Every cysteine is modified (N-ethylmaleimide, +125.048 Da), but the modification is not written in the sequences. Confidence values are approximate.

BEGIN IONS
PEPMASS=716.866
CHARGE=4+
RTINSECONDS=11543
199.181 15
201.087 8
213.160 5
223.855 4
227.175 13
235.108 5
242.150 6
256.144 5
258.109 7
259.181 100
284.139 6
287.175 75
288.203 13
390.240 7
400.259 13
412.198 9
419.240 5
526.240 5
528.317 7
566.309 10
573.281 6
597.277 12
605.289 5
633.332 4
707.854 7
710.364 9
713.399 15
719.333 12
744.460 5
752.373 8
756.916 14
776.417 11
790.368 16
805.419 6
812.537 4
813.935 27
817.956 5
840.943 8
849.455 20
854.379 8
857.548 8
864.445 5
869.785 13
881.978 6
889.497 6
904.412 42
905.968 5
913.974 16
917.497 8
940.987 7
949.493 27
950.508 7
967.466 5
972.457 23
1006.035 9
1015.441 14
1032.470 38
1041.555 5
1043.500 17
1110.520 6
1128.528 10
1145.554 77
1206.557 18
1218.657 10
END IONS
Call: AGEPWQNALAEANSTEM[+15.9949]HVLRPVSLK - probable
Molecular formula: C124H198N36O40S | Backbone bonds with an ion: 10 of 25 | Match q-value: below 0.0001
Ions assigned: 812.54 (y7), 713.40 (y12++), 756.92 (y13++ +S), 813.94 (y14++ +N), 849.46 (y15++ +A), 913.97 (y16++ +E), 949.49 (y17++ +A), 633.33 (y17+++), 1006.04 (y18++ +L), 1041.56 (y19++ +A), 869.79 (y23+++), 258.11 (b3 +AGE), 854.38 (b8), 967.47 (b9 +L), 805.42 (y14-NH3++), 840.94 (y15-NH3++), 881.98 (y16-CH4SO++), 917.50 (y17-CH4SO++), 940.99 (y17-NH3++), 412.20 (internal PWQ), 526.24 (internal PWQN), 597.28 (internal PWQNA), 710.36 (internal PWQNAL)

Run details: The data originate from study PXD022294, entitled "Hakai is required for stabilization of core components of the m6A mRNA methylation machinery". Sample species: Drosophila melanogaster. Conditions of this sample: strain: S2R+; material: cells; genotype: control knockdown (lacZ dsRNA). Digested with trypsin. Note that the data were acquired on Q Exactive Plus with HCD fragmentation.